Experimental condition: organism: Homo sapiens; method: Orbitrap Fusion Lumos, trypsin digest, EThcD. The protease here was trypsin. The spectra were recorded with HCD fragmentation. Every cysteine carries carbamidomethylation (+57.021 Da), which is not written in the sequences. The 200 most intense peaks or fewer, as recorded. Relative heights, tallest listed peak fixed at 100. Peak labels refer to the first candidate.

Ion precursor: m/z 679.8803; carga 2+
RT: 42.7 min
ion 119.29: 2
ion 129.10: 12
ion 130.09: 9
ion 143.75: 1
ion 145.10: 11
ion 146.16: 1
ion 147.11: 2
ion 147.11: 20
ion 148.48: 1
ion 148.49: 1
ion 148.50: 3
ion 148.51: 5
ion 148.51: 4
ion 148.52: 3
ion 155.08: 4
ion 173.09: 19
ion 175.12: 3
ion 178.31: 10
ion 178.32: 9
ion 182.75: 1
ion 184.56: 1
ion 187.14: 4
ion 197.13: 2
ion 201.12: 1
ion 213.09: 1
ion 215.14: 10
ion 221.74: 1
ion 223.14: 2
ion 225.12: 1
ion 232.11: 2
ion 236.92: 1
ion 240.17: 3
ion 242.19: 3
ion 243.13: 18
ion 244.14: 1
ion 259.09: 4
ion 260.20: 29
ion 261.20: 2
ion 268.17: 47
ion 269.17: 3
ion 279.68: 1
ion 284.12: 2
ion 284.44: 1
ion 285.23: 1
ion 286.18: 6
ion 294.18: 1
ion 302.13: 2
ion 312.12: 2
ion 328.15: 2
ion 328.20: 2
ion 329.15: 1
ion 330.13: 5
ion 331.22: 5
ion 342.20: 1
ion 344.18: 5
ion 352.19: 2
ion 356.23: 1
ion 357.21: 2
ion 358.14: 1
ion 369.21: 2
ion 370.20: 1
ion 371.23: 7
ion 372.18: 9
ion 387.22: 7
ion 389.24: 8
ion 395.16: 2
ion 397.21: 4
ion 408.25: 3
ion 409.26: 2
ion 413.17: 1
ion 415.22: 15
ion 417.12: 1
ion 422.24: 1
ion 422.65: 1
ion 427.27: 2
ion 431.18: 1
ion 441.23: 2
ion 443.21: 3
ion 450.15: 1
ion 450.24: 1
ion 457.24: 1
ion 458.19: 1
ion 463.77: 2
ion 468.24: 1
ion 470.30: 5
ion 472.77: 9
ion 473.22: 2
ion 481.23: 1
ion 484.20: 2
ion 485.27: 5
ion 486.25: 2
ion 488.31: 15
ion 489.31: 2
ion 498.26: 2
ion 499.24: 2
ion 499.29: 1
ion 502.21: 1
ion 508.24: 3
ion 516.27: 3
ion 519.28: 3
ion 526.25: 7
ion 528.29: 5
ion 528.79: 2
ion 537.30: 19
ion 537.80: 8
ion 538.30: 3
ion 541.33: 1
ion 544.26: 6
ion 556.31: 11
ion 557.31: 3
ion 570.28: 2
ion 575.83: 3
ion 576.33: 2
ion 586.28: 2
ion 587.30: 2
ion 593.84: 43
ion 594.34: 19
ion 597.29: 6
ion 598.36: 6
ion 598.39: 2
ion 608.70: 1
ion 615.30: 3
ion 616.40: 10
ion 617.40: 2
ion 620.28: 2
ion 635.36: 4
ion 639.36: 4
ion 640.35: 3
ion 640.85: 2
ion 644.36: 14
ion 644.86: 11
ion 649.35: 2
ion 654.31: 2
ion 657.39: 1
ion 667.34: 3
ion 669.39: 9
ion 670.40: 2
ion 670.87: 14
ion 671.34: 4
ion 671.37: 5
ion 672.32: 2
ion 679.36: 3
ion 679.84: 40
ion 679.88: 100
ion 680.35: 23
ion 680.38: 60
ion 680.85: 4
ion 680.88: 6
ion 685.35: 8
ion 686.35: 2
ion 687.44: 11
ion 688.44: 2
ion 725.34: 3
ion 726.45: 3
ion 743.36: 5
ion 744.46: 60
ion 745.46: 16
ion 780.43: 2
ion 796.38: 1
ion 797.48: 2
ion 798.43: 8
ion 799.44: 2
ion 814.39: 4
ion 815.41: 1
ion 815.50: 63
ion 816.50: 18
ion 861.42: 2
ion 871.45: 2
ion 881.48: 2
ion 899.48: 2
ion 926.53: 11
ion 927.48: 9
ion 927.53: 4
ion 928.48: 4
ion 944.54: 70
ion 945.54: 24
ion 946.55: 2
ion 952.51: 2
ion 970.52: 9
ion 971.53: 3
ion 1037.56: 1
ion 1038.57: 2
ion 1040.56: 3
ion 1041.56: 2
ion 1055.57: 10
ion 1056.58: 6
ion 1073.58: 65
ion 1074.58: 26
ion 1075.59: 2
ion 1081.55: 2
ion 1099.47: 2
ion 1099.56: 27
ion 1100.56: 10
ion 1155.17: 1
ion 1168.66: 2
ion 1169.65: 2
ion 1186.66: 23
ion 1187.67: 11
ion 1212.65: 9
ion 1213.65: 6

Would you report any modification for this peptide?
No.

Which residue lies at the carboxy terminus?
Lysine [K].

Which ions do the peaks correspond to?
147.11 y1 +K; 260.20 y2 +L; 389.24 y3 +E; 488.31 y4 +V; 616.40 y5 +K; 687.44 y6 +A; 744.46 y7 +G; 815.50 y8 +A; 408.25 y8(2+); 944.54 y9 +E; 472.77 y9(2+); 1073.58 y10 +E; 537.30 y10(2+); 1186.66 y11 +L; 593.84 y11(2+); 644.36 y12(2+) +T; 173.09 b2 +AT; 286.18 b3 +L; 415.22 b4 +E; 544.26 b5 +E; 615.30 b6 +A; 672.32 b7 +G; 743.36 b8 +A; 871.45 b9 +K; 970.52 b10 +V; 1099.56 b11 +E; 1212.65 b12 +L; 129.10 y1-H2O; 130.09 y1-NH3; 242.19 y2-H2O; 371.23 y3-H2O; 470.30 y4-H2O; 598.39 y5-H2O; 726.45 y7-H2O; 797.48 y8-H2O; 926.53 y9-H2O; 463.77 y9-H2O(2+); 1055.57 y10-H2O; 528.29 y10-H2O(2+); 1168.66 y11-H2O; 635.36 y12-H2O(2+); 155.08 b2-H2O; 268.17 b3-H2O; 397.21 b4-H2O; 526.25 b5-H2O; 597.29 b6-H2O; 654.31 b7-H2O; 725.34 b8-H2O; 952.51 b10-H2O; 1081.55 b11-H2O; 145.10 a2; 387.22 a4; 516.27 a5; 587.30 a6; 670.87 precursor-H2O(2+); 679.88 precursor(2+); 187.14 internal TL-CO; 197.13 internal TL-H2O; 215.14 internal TL; 225.12 internal LE-H2O; 243.13 internal LE; 259.09 internal EE; 312.12 internal EEA-H2O; 328.20 internal AGAK; 329.15 internal EAGA; 330.13 internal EEA; 342.20 internal VEL; 344.18 internal TLE; 356.23 internal GAKV; 357.21 internal KVE; 372.18 internal LEE; 443.21 internal LEEA; 473.22 internal TLEE; 244.14 internal LE+i; 261.20 y2+i; 269.17 b3-H2O+i; 489.31 y4+i; 528.79 y10-H2O(2+)+i; 537.80 y10(2+)+i; 538.30 y10(2+)+2i; 594.34 y11(2+)+i; 617.40 y5+i; 644.86 y12(2+)+i; 671.37 precursor-H2O(2+)+i; 680.38 precursor(2+)+i; 680.88 precursor(2+)+2i; 688.44 y6+i; 745.46 y7+i; 816.50 y8+i; 927.53 y9-H2O+i; 945.54 y9+i; 946.55 y9+2i; 971.53 b10+i; 1056.58 y10-H2O+i; 1074.58 y10+i; 1075.59 y10+2i; 1100.56 b11+i; 1187.67 y11+i; 1213.65 b12+i

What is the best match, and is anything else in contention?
{"ATLEEAGAKVELK": 0.99}

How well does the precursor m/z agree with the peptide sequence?
The calculated m/z equals 679.8799; accordingly, the error equals +0.6 ppm.